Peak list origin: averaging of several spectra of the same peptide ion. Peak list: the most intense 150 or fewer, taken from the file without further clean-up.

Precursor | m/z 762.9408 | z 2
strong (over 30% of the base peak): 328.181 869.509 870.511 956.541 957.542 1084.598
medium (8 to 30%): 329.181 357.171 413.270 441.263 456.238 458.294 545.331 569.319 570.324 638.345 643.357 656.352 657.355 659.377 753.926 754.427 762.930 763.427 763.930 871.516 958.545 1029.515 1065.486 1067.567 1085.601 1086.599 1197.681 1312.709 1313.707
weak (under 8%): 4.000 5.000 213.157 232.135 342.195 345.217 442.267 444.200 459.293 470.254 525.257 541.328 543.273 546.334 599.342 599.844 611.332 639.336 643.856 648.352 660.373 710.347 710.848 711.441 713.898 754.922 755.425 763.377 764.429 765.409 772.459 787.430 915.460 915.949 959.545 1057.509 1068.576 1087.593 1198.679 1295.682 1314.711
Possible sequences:
1. VIDLQSPLNSLIGR - 99%
Mods: none
Calculated mass: 1523.8671 Da
Share of listed intensity explained: 87%
Bond coverage: 11 of 13
Residues the ladder does not order: V1-I2, G13-R14
Fragment assignments:
- b2+, 213.157
- y2+, 232.135
- b3+, 328.181
- internal LQS, 329.181
- internal IDL, 342.195
- y3+, 345.217
- internal DLQ, 357.171
- a4+, 413.270
- b4+, 441.263
- b4+ iso1, 442.267
- internal DLQS, 444.200
- y4+, 458.294
- y4+ iso1, 459.293
- y9-NH3++, 470.254
- a5+, 541.328
- y5+, 545.331
- y5+ iso1, 546.334
- b5+, 569.319
- b5+ iso1, 570.324
- y11++, 599.342
- y11++ iso1, 599.844
- b6-H2O+, 638.345
- b6-NH3+, 639.336
- y12-NH3++, 648.352
- b6+, 656.352
- b6+ iso1, 657.355
- y6+, 659.377
- y6+ iso1, 660.373
- parent-H2O++, 753.926
- parent-NH3++, 754.427
- parent-NH3++ iso1, 754.922
- parent-NH3++ iso2, 755.425
- parent++, 762.930
- parent++ iso1, 763.427
- parent++ iso2, 763.930
- parent++ iso3, 764.429
- y7+, 772.459
- y8+, 869.509
- y8+ iso1, 870.511
- y8+ iso2, 871.516
- y9+, 956.541
- y9+ iso1, 957.542
- y9+ iso2, 958.545
- y9+ iso3, 959.545
- b10+, 1067.567
- b10+ iso1, 1068.576
- y10+, 1084.598
- y10+ iso1, 1085.601
- y10+ iso2, 1086.599
- y10+ iso3, 1087.593
- y11+, 1197.681
- y11+ iso1, 1198.679
- y12-NH3+, 1295.682
- y12+, 1312.709
- y12+ iso1, 1313.707
- y12+ iso2, 1314.711

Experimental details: Organism of origin: Zea mays. Tandem mass spectra were obtained by CID.